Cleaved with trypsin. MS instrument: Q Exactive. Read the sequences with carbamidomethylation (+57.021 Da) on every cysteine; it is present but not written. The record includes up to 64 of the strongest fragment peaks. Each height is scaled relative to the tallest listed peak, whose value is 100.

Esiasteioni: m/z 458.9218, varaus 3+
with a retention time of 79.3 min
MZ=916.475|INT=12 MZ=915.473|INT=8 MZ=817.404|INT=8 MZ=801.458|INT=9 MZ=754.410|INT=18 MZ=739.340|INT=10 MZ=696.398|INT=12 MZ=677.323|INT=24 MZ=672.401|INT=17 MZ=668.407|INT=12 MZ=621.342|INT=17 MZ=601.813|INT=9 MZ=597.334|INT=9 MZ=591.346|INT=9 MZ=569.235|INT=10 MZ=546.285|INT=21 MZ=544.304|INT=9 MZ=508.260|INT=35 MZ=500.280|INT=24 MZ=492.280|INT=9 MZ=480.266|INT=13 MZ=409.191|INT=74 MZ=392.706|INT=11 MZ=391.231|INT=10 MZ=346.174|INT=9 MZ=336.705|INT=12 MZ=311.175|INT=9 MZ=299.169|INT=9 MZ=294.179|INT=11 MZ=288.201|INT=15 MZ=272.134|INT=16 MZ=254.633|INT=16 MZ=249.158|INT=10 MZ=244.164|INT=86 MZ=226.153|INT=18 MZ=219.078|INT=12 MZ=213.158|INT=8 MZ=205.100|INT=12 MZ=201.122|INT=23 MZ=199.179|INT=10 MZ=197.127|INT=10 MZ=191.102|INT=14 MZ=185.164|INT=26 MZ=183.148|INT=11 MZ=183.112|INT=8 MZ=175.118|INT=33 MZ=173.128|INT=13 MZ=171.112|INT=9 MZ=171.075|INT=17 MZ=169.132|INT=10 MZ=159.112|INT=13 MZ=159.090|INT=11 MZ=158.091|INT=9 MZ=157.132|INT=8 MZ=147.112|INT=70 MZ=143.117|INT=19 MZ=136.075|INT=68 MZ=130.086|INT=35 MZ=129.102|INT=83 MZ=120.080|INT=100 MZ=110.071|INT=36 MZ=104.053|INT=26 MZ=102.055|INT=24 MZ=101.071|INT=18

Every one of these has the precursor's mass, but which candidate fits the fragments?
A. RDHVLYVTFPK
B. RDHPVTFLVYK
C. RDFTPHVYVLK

Answer: A, RDHVLYVTFPK.

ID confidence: 99%
Marked peaks: y1 = 147.112, y2 = 244.164, y3 = 391.231, y4 = 492.280, y5 = 591.346, y6 = 754.410, b2 = 272.134, b3 = 409.191, b3²⁺ = 205.100, b4 = 508.260, b4²⁺ = 254.633, b5 = 621.342, b5²⁺ = 311.175, b6²⁺ = 392.706, y1-H2O = 129.102, y1-NH3 = 130.086, y2-H2O = 226.153, a4 = 480.266, int(VT-CO) = 173.128, int(VT-H2O) = 183.112, int(VL-CO) = 185.164, int(VT) = 201.122, int(VL) = 213.158, int(TFP) = 346.174, imm. H = 110.071, imm. F = 120.080, imm. Y = 136.075